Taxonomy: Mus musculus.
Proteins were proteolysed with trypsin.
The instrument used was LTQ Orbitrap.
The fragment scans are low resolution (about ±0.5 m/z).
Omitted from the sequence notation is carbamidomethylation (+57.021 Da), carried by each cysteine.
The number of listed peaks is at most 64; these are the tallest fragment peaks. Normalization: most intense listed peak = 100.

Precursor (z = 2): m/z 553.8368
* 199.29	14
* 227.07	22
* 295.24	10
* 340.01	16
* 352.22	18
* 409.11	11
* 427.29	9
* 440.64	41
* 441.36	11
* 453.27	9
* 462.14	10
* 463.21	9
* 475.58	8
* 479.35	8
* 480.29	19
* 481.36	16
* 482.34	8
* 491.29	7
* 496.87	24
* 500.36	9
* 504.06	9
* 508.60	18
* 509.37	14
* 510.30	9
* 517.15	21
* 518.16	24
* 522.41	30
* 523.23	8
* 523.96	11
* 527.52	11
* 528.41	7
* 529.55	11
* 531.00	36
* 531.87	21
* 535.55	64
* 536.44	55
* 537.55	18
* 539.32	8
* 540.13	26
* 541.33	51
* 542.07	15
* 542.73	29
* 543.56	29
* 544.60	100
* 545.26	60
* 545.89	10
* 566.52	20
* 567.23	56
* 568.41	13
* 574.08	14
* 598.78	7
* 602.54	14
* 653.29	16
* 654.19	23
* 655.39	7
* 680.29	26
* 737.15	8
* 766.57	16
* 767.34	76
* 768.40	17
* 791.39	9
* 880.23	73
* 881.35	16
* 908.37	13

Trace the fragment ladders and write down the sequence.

Taking the precursor at m/z 553.8368 with its charge of 2+, we get a neutral mass of 1105.659 Da.

y ions read from the C-terminal end; the starting point is water plus a proton (19.018):
y2 295.24: +276.22 = a gap, perhaps E + F, or E + M(+15.99), or L/I + Y
y3 352.22: +56.98 = G
y4 480.29: +128.07 = K/Q
y5 567.23: +86.94 = S
y6 680.29: +113.06 = L/I
y7 767.34: +87.05 = S
y8 880.23: +112.89 = L/I
Subtract the last y ion from the whole peptide (MH+): 226.44 = a gap, perhaps E + P, or L/I + L/I

b ladder (N-terminus first), start = proton (1.007):
b2 227.07: +226.06 = a gap, perhaps E + P, or L/I + L/I
b3 340.01: +112.94 = L/I
b4 427.29: +87.28 = S
b5 540.13: +112.84 = L/I

From these steps alone: (226.06 Da)LSLS(K/Q)G(276.22 Da). L stands for leucine or isoleucine, which have the same mass.

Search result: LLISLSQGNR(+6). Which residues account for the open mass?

The gap of 226.06 is LL, calculated 226.168.
The gap of 276.22 is NR(+6), calculated 276.164.
The whole peptide comes to 1105.655 Da, against 1105.659 measured.

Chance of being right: 99%
Assigned peaks: b2 = 227.07, y2 = 295.24, b3 = 340.01, y3 = 352.22, b4-H2O = 409.11, b4 = 427.29, y8++ = 440.64, y4-H2O = 462.14, y4 = 480.29, b5 = 540.13, p-H2O++ = 544.60, y5 = 567.23, y5 M+1 = 568.41, y6 = 680.29, b7-H2O = 737.15, y7 = 767.34, y7 M+1 = 768.40, y8 = 880.23, y8 M+1 = 881.35, b9-H2O = 908.37